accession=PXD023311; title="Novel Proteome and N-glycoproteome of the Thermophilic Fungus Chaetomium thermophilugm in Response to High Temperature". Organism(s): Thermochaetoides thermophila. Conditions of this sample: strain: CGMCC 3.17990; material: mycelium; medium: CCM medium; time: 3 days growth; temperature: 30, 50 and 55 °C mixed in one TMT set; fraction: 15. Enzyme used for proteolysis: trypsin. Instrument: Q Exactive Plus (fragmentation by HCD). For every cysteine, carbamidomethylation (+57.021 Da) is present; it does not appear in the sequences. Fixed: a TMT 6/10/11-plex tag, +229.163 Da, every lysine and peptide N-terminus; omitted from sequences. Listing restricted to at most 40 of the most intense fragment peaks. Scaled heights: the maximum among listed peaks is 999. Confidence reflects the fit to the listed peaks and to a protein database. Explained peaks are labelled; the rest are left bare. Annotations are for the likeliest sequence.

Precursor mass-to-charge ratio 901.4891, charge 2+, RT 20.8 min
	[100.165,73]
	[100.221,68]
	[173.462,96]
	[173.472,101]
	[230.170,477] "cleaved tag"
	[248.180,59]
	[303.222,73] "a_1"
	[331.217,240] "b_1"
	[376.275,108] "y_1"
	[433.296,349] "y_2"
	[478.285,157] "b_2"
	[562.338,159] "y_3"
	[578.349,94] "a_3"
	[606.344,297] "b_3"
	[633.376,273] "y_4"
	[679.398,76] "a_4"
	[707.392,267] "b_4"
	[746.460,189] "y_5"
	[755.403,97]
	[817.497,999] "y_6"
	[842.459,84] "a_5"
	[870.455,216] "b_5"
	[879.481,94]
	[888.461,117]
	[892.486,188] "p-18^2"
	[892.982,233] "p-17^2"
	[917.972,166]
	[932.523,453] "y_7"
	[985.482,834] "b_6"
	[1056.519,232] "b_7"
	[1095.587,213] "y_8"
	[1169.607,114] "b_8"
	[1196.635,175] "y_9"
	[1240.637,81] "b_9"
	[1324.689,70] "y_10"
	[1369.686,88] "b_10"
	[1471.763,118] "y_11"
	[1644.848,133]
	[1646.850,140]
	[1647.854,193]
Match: TFQTYN(deam)AIAEGK
Posterior probability: 99%
Modifications: deamidation on N6 | Chemical formula: C76[13C]8H130N16[15N]2O25 | Share of listed intensity explained: 84% | Bond coverage: 11 of 11 | Protein: fumarate reductase (NADH) (CTHT_0054940, G0SBV6) | Protein positions: 358-369 | Observed mass: 1800.964 Da | Order taken from the database: none